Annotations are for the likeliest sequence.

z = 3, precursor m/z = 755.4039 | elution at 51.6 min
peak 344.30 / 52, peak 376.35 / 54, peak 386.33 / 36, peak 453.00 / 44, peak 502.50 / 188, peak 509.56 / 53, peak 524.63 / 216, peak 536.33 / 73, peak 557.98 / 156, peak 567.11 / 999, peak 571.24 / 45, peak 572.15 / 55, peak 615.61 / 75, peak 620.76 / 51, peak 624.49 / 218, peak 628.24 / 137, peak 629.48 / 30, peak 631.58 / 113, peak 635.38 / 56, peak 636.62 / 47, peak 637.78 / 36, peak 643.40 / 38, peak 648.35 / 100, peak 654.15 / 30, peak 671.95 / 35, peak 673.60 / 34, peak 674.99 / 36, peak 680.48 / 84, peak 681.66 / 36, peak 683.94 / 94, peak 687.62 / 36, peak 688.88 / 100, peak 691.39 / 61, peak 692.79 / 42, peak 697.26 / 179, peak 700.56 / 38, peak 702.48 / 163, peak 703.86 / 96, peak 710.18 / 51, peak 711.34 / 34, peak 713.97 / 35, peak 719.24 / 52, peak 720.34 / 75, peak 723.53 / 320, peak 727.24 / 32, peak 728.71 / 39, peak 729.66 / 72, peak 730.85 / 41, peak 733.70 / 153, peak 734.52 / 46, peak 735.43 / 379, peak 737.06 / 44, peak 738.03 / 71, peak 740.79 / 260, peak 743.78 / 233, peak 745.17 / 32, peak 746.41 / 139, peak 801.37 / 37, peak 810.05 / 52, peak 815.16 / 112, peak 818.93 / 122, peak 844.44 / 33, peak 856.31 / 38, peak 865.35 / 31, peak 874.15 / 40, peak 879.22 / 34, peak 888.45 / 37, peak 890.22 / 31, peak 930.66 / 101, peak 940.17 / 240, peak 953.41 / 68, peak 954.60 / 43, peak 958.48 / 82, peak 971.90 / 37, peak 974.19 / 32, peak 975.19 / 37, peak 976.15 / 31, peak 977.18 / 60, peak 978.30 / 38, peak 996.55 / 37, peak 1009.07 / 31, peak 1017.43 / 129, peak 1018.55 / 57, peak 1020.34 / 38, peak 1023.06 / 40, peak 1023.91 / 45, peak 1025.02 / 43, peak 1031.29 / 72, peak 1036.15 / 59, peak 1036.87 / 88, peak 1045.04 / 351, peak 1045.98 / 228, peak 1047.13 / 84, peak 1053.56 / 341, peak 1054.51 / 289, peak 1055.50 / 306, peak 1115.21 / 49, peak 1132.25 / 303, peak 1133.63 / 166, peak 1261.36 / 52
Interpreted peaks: 890.22 -> y(5), 624.49 -> y(8)++ +DEL, 688.88 -> y(9)++ +E, 818.93 -> y(11)++ +EM, 940.17 -> y(13)++ +IE, 628.24 -> b(3) +(tmt)-RIE, 1017.43 -> b(6) +EME, 1261.36 -> b(8) +DE, 631.58 -> b(8)++, 697.26 -> b(13)+++, 567.11 -> y(7)++ or b(7)++, 1036.87 -> b(13)-NH3++ or b(13)-H2O++, 1132.25 -> b(7) or y(7), 1018.55 -> b(6) 13C
Potential peptides:
* (tmt)-RIEEMEDELQK(tmt)TER: 0.95
Modifications: a TMT 6/10/11-plex tag on the N-terminus and a TMT 6/10/11-plex tag on K11
Calculated mass: 2263.1884 Da
Mass error: +0.7 ppm
Share of listed intensity explained: 27%
Bond coverage: 7 of 13
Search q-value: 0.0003
Protein match: Transport and Golgi organization protein 1 homolog (MIA3, Q5JRA6)
Location: 1572-1585
Observed mass: 2263.190 Da
Residues whose order the peaks leave open: I2-E3, E4-M5, D7-E8, Q10-E13

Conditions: The specimen is from Homo sapiens. Recorded for this sample: run type: fraction series; material: hiPSC-derived pancreatic endocrine cells and adult pancreatic islets (mixed in TMT pool); extract: basic pH reversed-phase peptide fraction. Cleaved with trypsin. Acquisition details: instrument Orbitrap Fusion, fragmentation CID. Fragment m/z values are accurate only to about 0.5.